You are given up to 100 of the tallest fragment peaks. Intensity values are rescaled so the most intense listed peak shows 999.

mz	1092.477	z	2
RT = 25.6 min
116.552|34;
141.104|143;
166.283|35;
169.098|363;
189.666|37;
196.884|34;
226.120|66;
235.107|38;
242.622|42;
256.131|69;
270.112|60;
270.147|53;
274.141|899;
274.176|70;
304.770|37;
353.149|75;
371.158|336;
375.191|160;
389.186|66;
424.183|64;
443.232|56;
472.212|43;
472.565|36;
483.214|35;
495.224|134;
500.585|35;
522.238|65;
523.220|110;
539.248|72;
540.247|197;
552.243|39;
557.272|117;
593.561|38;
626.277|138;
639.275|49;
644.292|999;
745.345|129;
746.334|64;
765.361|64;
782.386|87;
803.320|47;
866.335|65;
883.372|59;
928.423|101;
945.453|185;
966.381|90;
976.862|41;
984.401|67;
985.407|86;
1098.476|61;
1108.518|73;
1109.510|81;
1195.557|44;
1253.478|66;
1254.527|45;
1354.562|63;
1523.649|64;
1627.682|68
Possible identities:
  GLSNANPQYYSDETPGDTPAS - confident, 99%
Modified residues: none
Intensity explained: 72%
Backbone bonds with an ion: 10 of 20
From protein: Glycosyl transferase family 2 (C3Y92_01680, A0A4P6HLS6)
Precursor neutral mass: 2182.939 Da
Residues the ladder does not order: G1-A5, P7-Q8, D12-E13, P15-D17, P19-S21
Identified fragments: 141.10 -> int. PA-CO, 169.10 -> int. PA, 226.12 -> int. PQ, 256.13 -> y3-H2O, 270.11 -> int. PGD, 270.15 -> int. TPA, 274.14 -> y3, 371.16 -> int. TPGD, 375.19 -> y4, 389.19 -> int. PQY, 443.23 -> b5, 472.21 -> y5-H2O, 539.25 -> int. PGDTPA, 540.25 -> b6-NH3, 557.27 -> b6, 626.28 -> y7-H2O, 644.29 -> y7, 745.35 -> y8, 765.36 -> b8-NH3, 782.39 -> b8, 928.42 -> b9-NH3, 945.45 -> b9, 1108.52 -> b10, 1195.56 -> b11, 1523.65 -> b14-NH3, 1627.68 -> y15

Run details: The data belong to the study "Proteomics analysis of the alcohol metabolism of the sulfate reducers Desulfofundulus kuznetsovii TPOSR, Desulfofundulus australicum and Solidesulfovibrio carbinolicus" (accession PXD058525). Recorded for this sample: material: cells; genotype: wild type; treatment: electron donor: methanol; dose: 20 mM; medium: sulfate basal medium with cobalt and vitamin B12; time: mid-exponential phase. Enzyme: trypsin. The mass spectrometer used was Orbitrap Exploris 480, with HCD as the fragmentation method.